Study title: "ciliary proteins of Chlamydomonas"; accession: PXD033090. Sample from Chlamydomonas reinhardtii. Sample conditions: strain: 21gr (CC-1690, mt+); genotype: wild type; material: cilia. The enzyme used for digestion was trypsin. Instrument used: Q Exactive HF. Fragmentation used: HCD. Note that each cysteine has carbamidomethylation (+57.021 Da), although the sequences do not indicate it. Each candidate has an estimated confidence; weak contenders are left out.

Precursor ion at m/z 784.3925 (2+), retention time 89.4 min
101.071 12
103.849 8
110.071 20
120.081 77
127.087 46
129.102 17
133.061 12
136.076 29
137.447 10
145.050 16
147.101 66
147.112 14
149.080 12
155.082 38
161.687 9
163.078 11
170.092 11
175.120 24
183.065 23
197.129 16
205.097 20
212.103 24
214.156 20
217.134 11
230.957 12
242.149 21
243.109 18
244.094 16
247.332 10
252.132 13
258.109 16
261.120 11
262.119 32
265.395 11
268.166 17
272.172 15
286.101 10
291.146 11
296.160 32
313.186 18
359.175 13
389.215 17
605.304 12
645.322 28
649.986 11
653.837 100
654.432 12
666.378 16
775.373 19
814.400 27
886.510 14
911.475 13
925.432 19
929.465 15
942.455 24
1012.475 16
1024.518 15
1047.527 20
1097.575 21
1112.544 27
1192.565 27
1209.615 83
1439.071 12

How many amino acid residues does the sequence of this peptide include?
Length: 14 residues.

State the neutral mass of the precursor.
The m/z less the proton mass (1.00728), all multiplied by 2, is 1566.770 Da.

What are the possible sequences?
- FGGPPGLQNRPWQN - 99%

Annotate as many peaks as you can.
133.061 y1+, 261.120 y2+, 814.400 y6+, 942.455 y7+, 1112.544 y9+, 1209.615 y10+, 605.304 y10++, 653.837 y11++, 205.097 b2+, 262.119 b3+, 359.175 b4+, 1024.518 b10+, 243.109 y2-H2O+, 244.094 y2-NH3+, 925.432 y7-NH3+, 1192.565 y10-NH3+, 645.322 b12-H2O++, 775.373 parent-H2O++, 127.087 int(GP-CO), 155.082 int(GP), 212.103 int(GGP), 214.156 int(LQ-CO), 242.149 int(LQ), 268.166 int(PGL), 101.071 immonium Q, 120.081 immonium F

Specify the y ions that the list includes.
y1, y2, y6, y7, y9, y10 and y11.

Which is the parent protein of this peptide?
Uncharacterized protein (CHLRE_08g358561v5, A0A2K3DGA2), residues 52 to 65.